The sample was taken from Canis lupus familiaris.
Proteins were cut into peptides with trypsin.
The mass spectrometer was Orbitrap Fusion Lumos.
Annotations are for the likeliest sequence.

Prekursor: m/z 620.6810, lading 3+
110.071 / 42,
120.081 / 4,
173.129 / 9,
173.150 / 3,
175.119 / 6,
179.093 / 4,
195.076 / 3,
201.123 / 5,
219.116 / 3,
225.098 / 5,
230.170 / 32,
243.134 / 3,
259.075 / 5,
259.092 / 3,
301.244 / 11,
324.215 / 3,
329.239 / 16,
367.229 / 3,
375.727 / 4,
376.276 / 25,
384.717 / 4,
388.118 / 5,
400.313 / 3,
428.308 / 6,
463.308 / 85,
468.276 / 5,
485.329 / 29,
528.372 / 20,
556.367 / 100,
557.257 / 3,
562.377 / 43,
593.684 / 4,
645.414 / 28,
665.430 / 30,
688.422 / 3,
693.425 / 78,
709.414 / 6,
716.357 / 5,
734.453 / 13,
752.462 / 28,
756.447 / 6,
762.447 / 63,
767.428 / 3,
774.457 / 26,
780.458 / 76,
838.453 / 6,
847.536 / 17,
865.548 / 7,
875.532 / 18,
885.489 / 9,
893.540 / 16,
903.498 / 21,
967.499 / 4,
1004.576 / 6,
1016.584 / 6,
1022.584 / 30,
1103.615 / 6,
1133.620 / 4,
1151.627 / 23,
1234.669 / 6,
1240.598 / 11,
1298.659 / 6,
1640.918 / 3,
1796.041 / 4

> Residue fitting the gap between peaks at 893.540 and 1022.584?
The residue matching the gap of 129.044 is glutamate (E), residue mass 129.043.

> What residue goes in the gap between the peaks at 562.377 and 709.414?
The gap equals 147.037 and corresponds to methionine (M) with oxidation, which has a residue mass of 147.035.

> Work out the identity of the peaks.
110.071 [imm(H)]; 173.129 [internal SL-CO]; 201.123 [internal SL]; 225.098 [internal HS]; 230.170 [cleaved tag]; 243.134 [internal LE]; 259.092 [internal EE]; 301.244 [a1]; 329.239 [b1]; 376.276 [y1]; 400.313 [a2]; 428.308 [b2]; 463.308 [y2]; 485.329 [b3]; 528.372 [a4]; 556.367 [b4]; 562.377 [y3]; 645.414 [y4-CH4SO]; 665.430 [a5]; 693.425 [b5]; 709.414 [y4]; 752.462 [a6]; 762.447 [b6-H2O]; 774.457 [y5-CH4SO]; 780.458 [b6]; 838.453 [y5]; 865.548 [a7]; 875.532 [b7-H2O]; 893.540 [b7]; 903.498 [y6-CH4SO]; 967.499 [y6]; 1004.576 [b8-H2O]; 1016.584 [y7-CH4SO]; 1022.584 [b8]; 1103.615 [y8-CH4SO]; 1133.620 [b9-H2O]; 1151.627 [b9]; 1234.669 [b10-CH4SO]; 1298.659 [b10]

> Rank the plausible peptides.
(tmt)-VVGAHSLEEM(ox)VSK(tmt)
ID confidence: 0.99

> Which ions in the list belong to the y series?
y1, y2, y3, y4, y5 and y6.

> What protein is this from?
6-phosphogluconate dehydrogenase, decarboxylating (PGD, A0A8C0NZ22), residues 52 to 64.